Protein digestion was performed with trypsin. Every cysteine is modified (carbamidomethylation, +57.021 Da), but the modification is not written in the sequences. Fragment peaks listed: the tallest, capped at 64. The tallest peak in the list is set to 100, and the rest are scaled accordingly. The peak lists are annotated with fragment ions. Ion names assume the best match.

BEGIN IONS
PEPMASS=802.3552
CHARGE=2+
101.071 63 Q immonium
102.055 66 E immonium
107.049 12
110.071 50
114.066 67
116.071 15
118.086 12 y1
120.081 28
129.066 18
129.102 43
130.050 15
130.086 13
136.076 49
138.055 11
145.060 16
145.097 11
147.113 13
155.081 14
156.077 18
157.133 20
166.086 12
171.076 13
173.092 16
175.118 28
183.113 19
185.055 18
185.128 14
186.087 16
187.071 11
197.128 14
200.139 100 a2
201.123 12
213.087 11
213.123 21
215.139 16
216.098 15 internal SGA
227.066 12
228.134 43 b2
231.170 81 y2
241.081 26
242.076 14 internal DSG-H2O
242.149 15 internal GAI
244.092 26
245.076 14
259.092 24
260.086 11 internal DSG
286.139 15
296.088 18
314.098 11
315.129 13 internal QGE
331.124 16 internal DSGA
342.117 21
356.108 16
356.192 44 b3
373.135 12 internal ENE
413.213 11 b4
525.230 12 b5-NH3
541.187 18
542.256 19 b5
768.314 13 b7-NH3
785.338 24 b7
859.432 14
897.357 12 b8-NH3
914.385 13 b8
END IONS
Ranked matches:
* NLQGENEEEDSGAIV (prob. 99%)
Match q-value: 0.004
Neutral mass: 1602.696 Da